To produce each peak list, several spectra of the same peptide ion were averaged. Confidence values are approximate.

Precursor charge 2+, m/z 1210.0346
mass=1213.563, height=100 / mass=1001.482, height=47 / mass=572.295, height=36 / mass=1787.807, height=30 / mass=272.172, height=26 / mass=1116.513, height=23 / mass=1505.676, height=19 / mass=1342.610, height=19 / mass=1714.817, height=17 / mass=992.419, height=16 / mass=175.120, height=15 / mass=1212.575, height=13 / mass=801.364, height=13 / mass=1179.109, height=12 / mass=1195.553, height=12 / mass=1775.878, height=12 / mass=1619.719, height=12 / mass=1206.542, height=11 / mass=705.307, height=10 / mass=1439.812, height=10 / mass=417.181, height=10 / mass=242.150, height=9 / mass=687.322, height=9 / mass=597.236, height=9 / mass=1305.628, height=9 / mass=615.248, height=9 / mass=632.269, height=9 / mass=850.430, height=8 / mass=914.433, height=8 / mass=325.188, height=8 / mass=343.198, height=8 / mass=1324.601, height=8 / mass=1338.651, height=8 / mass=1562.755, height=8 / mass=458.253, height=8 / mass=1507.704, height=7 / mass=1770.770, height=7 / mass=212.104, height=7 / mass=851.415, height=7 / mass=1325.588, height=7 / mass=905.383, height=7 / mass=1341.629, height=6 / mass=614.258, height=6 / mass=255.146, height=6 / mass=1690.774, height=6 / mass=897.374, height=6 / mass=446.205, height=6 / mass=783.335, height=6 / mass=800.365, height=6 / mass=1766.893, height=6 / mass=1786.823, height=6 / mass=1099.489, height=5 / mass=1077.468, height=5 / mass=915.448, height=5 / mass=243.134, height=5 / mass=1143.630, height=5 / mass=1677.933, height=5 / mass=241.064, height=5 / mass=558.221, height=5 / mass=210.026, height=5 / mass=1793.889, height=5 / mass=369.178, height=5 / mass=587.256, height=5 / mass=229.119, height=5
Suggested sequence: MGIDTNPANYEPN(+0.98)SINDNWPR
Assignment confidence: almost certain, 98%
Other contenders: none close
Molecular formula: C103H151N29O37S
Theoretical neutral mass: 2418.0546 Da
Share of listed intensity explained: 62%
Cleavages seen: 14 of 20
From protein: Catalase HPII (katE, P21179)
Position in protein: 451-471
Order not fixed by the main ion series: M1-D4, T5-N6, N9-Y10, S14-I15
Marked peaks: y1 at 175.120, int NP at 212.104, int ID at 229.119, y2-NH3 at 255.146, y2 at 272.172, b4 at 417.181, int PANY at 446.205, y3 at 458.253, y4 at 572.295, b6-H2O at 614.258, b6-NH3 at 615.248, b6 at 632.269, y5 at 687.322, b8-NH3 at 783.335, b8 at 800.365, y6 at 801.364, b9-NH3 at 897.374, y8 at 1001.482, b10 at 1077.468, y9-NH3 at 1099.489, y9 at 1116.513, y10-H2O at 1195.553, y10 at 1213.563, y11-H2O at 1324.601, y11-NH3 at 1325.588, y11 at 1342.610, y13 at 1619.719, y14 at 1690.774, y15-NH3 at 1770.770, y15 at 1787.807

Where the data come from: Origin (species): Escherichia coli. Method used for fragmentation: HCD.